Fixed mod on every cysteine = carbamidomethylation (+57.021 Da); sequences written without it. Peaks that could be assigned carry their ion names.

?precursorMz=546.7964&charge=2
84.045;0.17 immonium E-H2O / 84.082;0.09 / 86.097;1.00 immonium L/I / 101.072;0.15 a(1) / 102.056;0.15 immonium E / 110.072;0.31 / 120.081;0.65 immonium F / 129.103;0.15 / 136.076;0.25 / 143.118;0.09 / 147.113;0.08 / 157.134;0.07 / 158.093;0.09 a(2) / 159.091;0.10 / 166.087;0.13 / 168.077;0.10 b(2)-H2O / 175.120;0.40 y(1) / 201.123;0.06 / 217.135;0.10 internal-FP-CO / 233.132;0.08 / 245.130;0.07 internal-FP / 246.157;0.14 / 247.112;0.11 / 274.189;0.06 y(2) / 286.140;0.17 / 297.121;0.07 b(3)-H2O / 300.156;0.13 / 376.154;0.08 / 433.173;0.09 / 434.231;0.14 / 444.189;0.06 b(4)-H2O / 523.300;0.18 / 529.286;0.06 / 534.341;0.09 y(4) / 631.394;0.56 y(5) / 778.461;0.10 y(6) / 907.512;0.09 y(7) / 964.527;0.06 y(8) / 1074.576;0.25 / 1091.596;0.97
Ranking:
1. QGEFPFIVR (99%)
Monoisotopic mass: 1091.5764 Da | Precursor error: +1.7 ppm | Intensity explained: 51% | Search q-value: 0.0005 | Measured neutral mass: 1091.578 Da | Order taken from the database: F6-I7

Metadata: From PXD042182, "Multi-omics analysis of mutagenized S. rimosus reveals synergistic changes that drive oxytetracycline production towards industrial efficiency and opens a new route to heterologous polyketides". Material from Streptomyces rimosus subsp. rimosus was analysed. Protease: trypsin. The instrument in this experiment was Q Exactive HF. The software merged each recognised isotope cluster into one peak at charge 1.